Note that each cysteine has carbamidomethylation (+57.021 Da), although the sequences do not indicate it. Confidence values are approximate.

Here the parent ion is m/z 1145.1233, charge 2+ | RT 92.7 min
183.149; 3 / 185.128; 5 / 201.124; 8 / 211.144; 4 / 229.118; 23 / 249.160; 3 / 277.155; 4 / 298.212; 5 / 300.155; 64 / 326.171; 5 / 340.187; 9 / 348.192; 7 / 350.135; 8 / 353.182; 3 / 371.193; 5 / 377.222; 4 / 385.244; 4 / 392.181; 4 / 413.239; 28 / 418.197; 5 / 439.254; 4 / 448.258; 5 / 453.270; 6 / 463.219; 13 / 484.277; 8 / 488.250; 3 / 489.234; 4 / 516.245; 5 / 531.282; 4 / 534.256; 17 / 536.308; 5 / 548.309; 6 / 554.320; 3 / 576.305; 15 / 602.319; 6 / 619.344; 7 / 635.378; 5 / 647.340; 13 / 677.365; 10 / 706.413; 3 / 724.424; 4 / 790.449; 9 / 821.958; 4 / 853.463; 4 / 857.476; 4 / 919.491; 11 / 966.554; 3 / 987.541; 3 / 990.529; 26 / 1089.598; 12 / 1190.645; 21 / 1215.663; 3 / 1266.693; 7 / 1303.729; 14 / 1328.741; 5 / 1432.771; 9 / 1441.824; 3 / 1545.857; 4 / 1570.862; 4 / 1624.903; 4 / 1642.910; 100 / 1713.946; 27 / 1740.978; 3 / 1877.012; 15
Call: DLALYAPLELTVAELTQAMVK
Posterior probability: 99%
Elemental formula: C104H173N23O32S
Error: -0.8 ppm
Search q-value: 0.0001
From protein: Phenylalanine--tRNA ligase beta subunit (pheT, P74296)
Position in protein: 724-744
Precursor neutral mass: 2288.232 Da
Order not fixed by the main ion series: D1-L2, T16-Q17, M19-K21
Marked peaks:
183.149: internal-PL-CO
185.128: internal-LA
201.124: a2
211.144: internal-PL
229.118: b2
249.160: internal-LY-CO
277.155: internal-LY
298.212: internal-LAL
300.155: b3
340.187: internal-PLE
348.192: internal-ALY
377.222: y3
385.244: a4
413.239: b4
448.258: y4
453.270: internal-PLEL
548.309: a5
554.320: internal-PLELT
576.305: b5
619.344: a6
647.340: b6
677.365: y6
790.449: y7
821.958: y15 2+
857.476: b8
919.491: y8
990.529: y9
1089.598: y10
1190.645: y11
1303.729: y12
1432.771: y13
1545.857: y14
1624.903: y15-H2O
1642.910: y15
1877.012: y17
Likely interfering peptide: MDSTLGLEIIEVVEQAAIASAK, 2+, precursor 1144.60. Ions: y10 987.541, y12 1215.663, y13 1328.741, y14 1441.824, y15 1570.862, y17 1740.978

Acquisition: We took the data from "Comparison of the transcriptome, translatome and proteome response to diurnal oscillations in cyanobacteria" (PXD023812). Species sampled: Synechocystis sp. PCC 6803 substr. GT-I. Conditions of this sample: strain: PCC 6803 substrain GT-I; material: cells; medium: BG-11; setting: turbidostat photobioreactor, artificial day-night light regime, 7% CO2. The enzyme used for digestion was trypsin. For these measurements the instrument was Q Exactive HF and fragmentation was done by HCD.